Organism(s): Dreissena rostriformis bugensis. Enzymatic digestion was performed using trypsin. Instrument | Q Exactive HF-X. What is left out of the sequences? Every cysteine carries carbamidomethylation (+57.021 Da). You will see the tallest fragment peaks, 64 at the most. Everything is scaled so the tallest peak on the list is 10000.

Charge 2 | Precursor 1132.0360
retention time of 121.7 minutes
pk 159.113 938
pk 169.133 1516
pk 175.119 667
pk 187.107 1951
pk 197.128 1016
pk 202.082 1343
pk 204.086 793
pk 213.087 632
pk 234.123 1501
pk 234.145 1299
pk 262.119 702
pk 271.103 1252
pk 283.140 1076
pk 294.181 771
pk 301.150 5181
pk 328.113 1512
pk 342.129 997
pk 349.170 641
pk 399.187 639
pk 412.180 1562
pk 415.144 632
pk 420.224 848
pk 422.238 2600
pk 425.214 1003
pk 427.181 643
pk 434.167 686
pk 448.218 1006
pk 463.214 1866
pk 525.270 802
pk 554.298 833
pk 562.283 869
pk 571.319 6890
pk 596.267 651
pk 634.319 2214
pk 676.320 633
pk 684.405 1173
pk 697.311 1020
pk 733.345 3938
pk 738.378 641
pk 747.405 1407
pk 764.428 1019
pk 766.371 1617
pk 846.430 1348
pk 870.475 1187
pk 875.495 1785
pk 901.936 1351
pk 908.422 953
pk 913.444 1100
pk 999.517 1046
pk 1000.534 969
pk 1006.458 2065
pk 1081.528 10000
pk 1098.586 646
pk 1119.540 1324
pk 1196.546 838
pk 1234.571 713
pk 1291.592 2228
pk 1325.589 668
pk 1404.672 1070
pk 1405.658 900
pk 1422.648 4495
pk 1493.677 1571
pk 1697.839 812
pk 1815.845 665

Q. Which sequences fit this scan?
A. SVNFPANELGDICIGNVNDSK - 99%

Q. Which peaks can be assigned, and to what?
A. 234.145 = y2; 349.170 = y3; 463.214 = y4; 562.283 = y5; 676.320 = y6; 733.345 = y7; 846.430 = y8; 1006.458 = y9; 1119.540 = y10; 1234.571 = y11; 1291.592 = y12; 1404.672 = y13; 1815.845 = y17; 908.422 = y17(2+); 187.107 = b2; 301.150 = b3; 448.218 = b4; 283.140 = b3-H2O; 159.113 = a2; 420.224 = a4; 412.180 = int PANE

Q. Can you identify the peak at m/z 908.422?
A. The ion at m/z 908.422 is y17(2+), corresponding to the last 17 residues (PANELGDICIGNVNDSK), charge 2+.

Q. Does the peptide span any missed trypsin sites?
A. No missed cleavages.

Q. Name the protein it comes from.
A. Uncharacterized protein (DPMN_062442, A0A9D4C8T1, Dreissena polymorpha), residues 76 to 96.